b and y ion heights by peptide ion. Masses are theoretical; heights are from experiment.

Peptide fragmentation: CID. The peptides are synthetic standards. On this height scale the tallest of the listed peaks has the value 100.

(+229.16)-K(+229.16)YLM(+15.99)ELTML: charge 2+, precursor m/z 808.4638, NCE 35
'505.809','3'(b4^2)  '570.330','26'(b5^2)  '587.428','6'(b1)  '626.872','47'(b6^2)  '677.396','100'(b7^2)  '742.917','32'(b8^2)
'863.576','3'(b3)  '1252.738','3'(b6)

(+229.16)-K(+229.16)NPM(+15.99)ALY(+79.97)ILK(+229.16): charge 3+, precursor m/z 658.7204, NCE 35
'351.239','5'(b2^2)  '376.276','6'(y1)  '399.766','1'(b3^2)  '473.283','4'(b4^2)  '489.360','4'(y2)  '508.802','4'(b5^2)
'565.344','3'(b6^2)  '587.428','2'(b1)  '602.444','4'(y3)  '637.345','100'(y8^2)  '686.859','3'(b7^2)  '701.471','2'(b2)
'743.401','3'(b8^2)  '799.943','2'(b9^2)  '845.474','3'(y4)  '958.558','3'(y5)  '1029.595','3'(y6)

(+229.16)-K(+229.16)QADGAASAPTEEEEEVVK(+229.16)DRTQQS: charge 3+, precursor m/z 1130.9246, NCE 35
'358.247','1'(b2^2)  '451.279','11'(b4^2)  '479.790','2'(b5^2)  '515.308','5'(b6^2)  '550.827','5'(b7^2)  '587.428','12'(b1)
'594.343','4'(b8^2)  '595.838','2'(y8^2)  '619.316','32'(y5)  '629.861','9'(b9^2)  '645.372','6'(y9^2)  '709.894','7'(y10^2)
'715.487','7'(b2)  '728.912','2'(b11^2)  '734.343','7'(y6)  '774.415','10'(y11^2)  '786.524','6'(b3)  '793.433','4'(b12^2)
'838.936','9'(y12^2)  '857.954','5'(b13^2)  '901.551','94'(b4)  '903.458','14'(y13^2)  '922.476','6'(b14^2)  '958.572','5'(b5)
'967.979','1'(y14^2)  '986.997','6'(b15^2)  '1018.503','2'(y15^2)  '1029.609','11'(b6)  '1051.518','17'(b16^2)  '1067.029','29'(y16^2)
'1091.601','16'(y7)  '1100.646','16'(b7)  '1102.548','16'(y17^2)  '1146.064','7'(y18^2)  '1150.587','2'(b18^2)  '1181.582','4'(y19^2)
'1187.678','8'(b8)  '1190.669','11'(y8)  '1217.101','3'(y20^2)  '1245.611','100'(y21^2)  '1258.716','12'(b9)  '1289.737','7'(y9)
'1303.125','6'(y22^2)  '1329.215','4'(b19^2)  '1338.644','7'(y23^2)  '1386.729','57'(b20^2)  '1402.673','4'(y24^2)  '1418.780','5'(y10)
'1515.303','2'(b22^2)  '1547.823','3'(y11)  '1579.333','1'(b23^2)  '1585.859','5'(b12)  '1676.865','4'(y12)  '1714.901','3'(b13)
'1805.908','2'(y13)  '1843.944','3'(b14)  '1934.950','1'(y14)  '1972.986','3'(b15)